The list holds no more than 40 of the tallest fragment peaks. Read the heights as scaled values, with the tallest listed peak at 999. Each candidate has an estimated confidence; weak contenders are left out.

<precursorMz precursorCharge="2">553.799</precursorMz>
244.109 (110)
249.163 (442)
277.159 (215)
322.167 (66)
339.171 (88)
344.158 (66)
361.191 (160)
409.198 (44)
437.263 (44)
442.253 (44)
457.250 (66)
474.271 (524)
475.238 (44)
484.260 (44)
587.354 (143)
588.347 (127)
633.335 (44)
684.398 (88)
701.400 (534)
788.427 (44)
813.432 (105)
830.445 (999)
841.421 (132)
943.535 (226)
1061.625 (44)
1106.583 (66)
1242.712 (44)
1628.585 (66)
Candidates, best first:
1) YLENILGER	0.99
Calculated mass: 1105.5768 Da
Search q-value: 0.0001
Residues the ladder does not order: G7-R9
Marked peaks:
830.445 y7
701.400 y6
474.271 y4
249.163 a2
943.535 y8
277.159 b2
361.191 y3
587.354 y5
813.432 y7-NH3
344.158 y3-NH3
457.250 y4-NH3
633.335 b5

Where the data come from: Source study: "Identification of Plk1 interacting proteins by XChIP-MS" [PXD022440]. Organism(s): Xenopus laevis. Recorded for this sample: material: chromatin immunoprecipitate from sperm nuclei replicated in egg extract; extract: formaldehyde cross-linked chromatin immunoprecipitation, in-gel tryptic digest. The enzyme used for digestion was trypsin. MS instrument: TripleTOF 4600.